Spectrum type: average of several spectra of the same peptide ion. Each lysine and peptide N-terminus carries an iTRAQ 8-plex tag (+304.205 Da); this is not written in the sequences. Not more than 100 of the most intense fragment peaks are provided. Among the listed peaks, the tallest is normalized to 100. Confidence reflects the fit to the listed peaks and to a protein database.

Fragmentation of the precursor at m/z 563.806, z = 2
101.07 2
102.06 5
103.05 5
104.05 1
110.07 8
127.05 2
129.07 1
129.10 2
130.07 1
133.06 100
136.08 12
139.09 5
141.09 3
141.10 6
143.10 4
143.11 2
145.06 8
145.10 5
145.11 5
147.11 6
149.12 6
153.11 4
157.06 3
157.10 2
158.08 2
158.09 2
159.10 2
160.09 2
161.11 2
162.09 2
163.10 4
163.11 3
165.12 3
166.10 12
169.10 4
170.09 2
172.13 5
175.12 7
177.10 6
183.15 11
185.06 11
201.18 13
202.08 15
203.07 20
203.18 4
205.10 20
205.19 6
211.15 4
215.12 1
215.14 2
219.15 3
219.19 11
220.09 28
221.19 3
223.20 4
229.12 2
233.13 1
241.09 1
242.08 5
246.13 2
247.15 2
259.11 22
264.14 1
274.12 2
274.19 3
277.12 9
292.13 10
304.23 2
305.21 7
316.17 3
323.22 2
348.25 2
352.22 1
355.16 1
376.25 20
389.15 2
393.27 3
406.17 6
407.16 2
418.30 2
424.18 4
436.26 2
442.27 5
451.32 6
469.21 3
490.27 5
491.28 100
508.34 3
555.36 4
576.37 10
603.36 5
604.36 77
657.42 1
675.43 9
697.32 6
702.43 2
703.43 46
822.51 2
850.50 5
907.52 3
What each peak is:
| m/z | ion |
|---|---|
| 133.06 | y1 +N |
| 220.09 | y2 +S |
| 277.12 | y3 +G |
| 424.18 | y4 +F |
| 376.25 | b1 +A |
| 491.28 | b2 +D |
| 604.36 | b3 +L |
| 703.43 | b4 +V |
| 850.50 | b5 +F |
| 907.52 | b6 +G |
| 202.08 | y2-18 |
| 203.07 | y2-17 |
| 259.11 | y3-18 |
| 406.17 | y4-18 |
| 407.16 | y4-17 |
| 348.25 | a1 |
| 576.37 | a3 |
| 675.43 | a4 |
| 822.51 | a5 |
| 127.05 | int(GS-18) |
| 145.06 | int(GS) |
| 177.10 | int(FG-28) |
| 205.10 | int(FG) |
| 219.15 | int(VF-28) |
| 229.12 | int(DL) |
| 247.15 | int(VF) |
| 274.12 | int(FGS-18) |
| 292.13 | int(FGS) |
| 305.21 | tag ion |
ID: ADLVFGSN (confident, 99%)
Modifications: only the fixed ones; Monoisotopic mass: 1125.5973 Da; Bonds covered: 7 of 7; Protein match: Catalase-peroxidase (katG, P13029); Protein positions: 680-687; Order not fixed by the main ion series: none

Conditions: The sample was taken from Escherichia coli. Ion dissociation was performed by HCD.